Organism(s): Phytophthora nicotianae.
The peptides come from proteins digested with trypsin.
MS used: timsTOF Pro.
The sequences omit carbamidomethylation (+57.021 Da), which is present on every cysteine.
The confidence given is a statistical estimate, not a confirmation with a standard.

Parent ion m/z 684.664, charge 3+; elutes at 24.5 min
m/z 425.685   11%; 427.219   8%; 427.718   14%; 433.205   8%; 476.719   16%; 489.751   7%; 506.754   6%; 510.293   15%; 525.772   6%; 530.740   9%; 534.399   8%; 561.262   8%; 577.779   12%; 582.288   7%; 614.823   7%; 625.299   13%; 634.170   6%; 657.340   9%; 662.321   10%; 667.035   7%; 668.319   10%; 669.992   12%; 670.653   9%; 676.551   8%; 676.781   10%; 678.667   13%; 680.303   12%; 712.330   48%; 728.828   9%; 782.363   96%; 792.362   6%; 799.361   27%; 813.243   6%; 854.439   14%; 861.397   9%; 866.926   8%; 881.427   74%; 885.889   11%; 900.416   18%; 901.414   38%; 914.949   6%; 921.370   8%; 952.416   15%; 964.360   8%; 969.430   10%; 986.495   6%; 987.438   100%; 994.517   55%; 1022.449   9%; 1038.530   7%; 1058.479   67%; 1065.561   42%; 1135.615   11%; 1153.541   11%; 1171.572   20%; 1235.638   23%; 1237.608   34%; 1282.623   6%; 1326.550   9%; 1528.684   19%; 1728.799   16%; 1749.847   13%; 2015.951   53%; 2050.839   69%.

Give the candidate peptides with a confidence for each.
FHPTANNVLASTSSDFSTR, probability 99%

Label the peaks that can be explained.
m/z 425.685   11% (?); 427.219   8% (?); 427.718   14% (?); 433.205   8% (?); 476.719   16% (?); 489.751   7% (?); 506.754   6% (?); 510.293   15% (?); 525.772   6% (?); 530.740   9% (?); 534.399   8% (?); 561.262   8% (?); 577.779   12% (y11-NH3²⁺); 582.288   7% (?); 614.823   7% (?); 625.299   13% (y5); 634.170   6% (?); 657.340   9% (?); 662.321   10% (b13-NH3²⁺); 667.035   7% (?); 668.319   10% (b6); 669.992   12% (?); 670.653   9% (?); 676.551   8% (?); 676.781   10% (?); 678.667   13% (p-H2O³⁺); 680.303   12% (?); 712.330   48% (y6); 728.828   9% (?); 782.363   96% (b7); 792.362   6% (?); 799.361   27% (y7); 813.243   6% (?); 854.439   14% (?); 861.397   9% (?); 866.926   8% (?); 881.427   74% (b8); 885.889   11% (?); 900.416   18% (y8); 901.414   38% (?); 914.949   6% (?); 921.370   8% (?); 952.416   15% (?); 964.360   8% (?); 969.430   10% (y9-H2O); 986.495   6% (?); 987.438   100% (y9); 994.517   55% (b9); 1022.449   9% (?); 1038.530   7% (?); 1058.479   67% (y10); 1065.561   42% (b10); 1135.615   11% (?); 1153.541   11% (y11-H2O); 1171.572   20% (y11); 1235.638   23% (b12-H2O); 1237.608   34% (?); 1282.623   6% (?); 1326.550   9% (?); 1528.684   19% (?); 1728.799   16% (?); 1749.847   13% (y17-H2O); 2015.951   53% (?); 2050.839   69% (?).

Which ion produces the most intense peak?
m/z 987.438, ion y9, the last 9 residues (STSSDFSTR), charge 1+.

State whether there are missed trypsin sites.
Zero.

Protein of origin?
Coronin (L914_00834, W2HPQ5), residues 179 to 197; the same sequence is also encoded elsewhere (other genes: 2).